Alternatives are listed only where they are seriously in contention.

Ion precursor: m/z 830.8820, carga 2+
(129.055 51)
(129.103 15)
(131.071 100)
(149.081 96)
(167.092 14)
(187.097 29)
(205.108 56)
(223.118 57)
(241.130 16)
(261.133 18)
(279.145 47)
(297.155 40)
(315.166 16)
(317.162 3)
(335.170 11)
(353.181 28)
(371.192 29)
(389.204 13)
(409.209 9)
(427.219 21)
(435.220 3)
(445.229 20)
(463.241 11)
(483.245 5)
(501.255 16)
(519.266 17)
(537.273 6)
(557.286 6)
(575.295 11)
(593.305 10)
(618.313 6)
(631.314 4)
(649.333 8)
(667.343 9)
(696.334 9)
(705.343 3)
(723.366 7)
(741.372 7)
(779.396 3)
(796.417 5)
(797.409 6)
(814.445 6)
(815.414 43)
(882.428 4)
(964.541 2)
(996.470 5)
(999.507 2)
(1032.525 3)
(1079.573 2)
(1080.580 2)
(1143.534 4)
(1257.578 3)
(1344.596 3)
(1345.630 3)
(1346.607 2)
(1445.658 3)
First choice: NTTSNFNSVFNSSNK, 0.90
Formula: C69H105N21O27; Mass error: +0.3 ppm; Bond coverage: 8 of 14; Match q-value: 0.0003; Observed mass: 1659.749 Da
Peaks accounted for: 129.103 = y1-H2O | 696.334 = y6 | 996.470 = y9 | 882.428 = y8 | 1143.534 = y10 | 1344.596 = y12 | 435.220 = y4 | 1257.578 = y11 | 1445.658 = y13

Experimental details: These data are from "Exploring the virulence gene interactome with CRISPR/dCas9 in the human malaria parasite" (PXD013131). Sampled organism(s): Plasmodium falciparum 3D7. The sample: strain: 3D7. Protein digestion was performed with trypsin. The mass spectrometer used was Q Exactive HF-X, with HCD as the fragmentation method.